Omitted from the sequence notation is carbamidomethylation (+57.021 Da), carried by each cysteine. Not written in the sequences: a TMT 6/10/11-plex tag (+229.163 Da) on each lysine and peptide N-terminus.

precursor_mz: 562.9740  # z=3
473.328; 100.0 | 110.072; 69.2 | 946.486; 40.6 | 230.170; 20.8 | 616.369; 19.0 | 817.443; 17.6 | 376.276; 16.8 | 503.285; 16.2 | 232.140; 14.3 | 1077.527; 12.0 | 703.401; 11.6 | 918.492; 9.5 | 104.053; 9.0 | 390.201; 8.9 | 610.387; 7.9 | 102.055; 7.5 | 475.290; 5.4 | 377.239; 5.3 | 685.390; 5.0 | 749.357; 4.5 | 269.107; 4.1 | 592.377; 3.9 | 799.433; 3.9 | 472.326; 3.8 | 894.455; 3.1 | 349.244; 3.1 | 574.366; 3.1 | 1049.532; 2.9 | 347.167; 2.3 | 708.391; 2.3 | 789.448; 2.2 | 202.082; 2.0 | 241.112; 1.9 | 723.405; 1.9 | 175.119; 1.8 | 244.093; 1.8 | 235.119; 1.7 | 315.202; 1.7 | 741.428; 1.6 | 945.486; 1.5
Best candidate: CILSNEMHPK
ID confidence: 99%
PTMs: only the fixed ones
Precursor error: +0.2 ppm
Precursor neutral mass: 1685.900 Da
Identified fragments:
- y1, 376.276
- y2, 473.328
- y3, 610.387
- y4, 741.428
- b1, 390.201
- b2, 503.285
- b3, 616.369
- b4, 703.401
- b5, 817.443
- b6, 946.486
- b7, 1077.527
- y3-H2O, 592.377
- b4-H2O, 685.390
- b5-H2O, 799.433
- a2, 475.290
- a5, 789.448
- a6, 918.492
- a7, 1049.532
- internal SN, 202.082
- internal HP, 235.119
- internal MH-CO, 241.112
- internal NE, 244.093
- internal MH, 269.107
- immonium E, 102.055
- immonium M, 104.053
- immonium H, 110.072
- cleaved tag, 230.170

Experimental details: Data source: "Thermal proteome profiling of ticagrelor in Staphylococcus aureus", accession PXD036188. The sample was prepared from Staphylococcus aureus. The sample: tmt mix: ticagrelor doses and temperatures (2D thermal proteome profiling). The sample was digested using trypsin. Recorded on Q Exactive.